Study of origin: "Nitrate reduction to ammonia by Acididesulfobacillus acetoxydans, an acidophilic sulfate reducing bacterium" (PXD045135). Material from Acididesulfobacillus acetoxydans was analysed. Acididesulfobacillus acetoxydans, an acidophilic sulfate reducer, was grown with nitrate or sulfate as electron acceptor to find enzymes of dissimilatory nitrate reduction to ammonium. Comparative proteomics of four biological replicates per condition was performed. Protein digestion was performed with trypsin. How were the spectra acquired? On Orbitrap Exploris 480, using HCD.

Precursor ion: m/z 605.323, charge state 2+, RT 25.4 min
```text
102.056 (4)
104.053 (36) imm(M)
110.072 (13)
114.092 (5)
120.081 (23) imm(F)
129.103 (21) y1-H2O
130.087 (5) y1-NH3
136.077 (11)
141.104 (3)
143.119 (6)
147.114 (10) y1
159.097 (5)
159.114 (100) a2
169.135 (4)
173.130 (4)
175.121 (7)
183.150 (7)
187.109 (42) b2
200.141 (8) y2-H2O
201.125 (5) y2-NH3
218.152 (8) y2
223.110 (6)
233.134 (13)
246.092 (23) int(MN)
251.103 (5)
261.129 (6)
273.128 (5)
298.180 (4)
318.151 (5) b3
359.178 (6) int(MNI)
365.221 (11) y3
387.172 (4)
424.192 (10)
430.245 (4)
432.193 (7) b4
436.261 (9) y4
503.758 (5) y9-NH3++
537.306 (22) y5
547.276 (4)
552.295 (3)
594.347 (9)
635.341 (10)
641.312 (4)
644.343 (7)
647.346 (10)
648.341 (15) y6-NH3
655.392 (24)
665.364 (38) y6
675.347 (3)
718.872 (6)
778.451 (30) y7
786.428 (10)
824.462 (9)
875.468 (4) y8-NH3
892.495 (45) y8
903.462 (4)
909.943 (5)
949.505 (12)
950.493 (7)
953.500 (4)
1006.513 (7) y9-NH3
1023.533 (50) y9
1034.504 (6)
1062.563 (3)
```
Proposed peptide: SVMNIQTAFAK
Est. probability: 0.99
Other contenders: none
Mods: none
Molecular formula: C53H88N14O16S
Matched intensity: 67%
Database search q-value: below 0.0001
Organism: Acididesulfobacillus acetoxydans
Precursor neutral mass: 1208.631 Da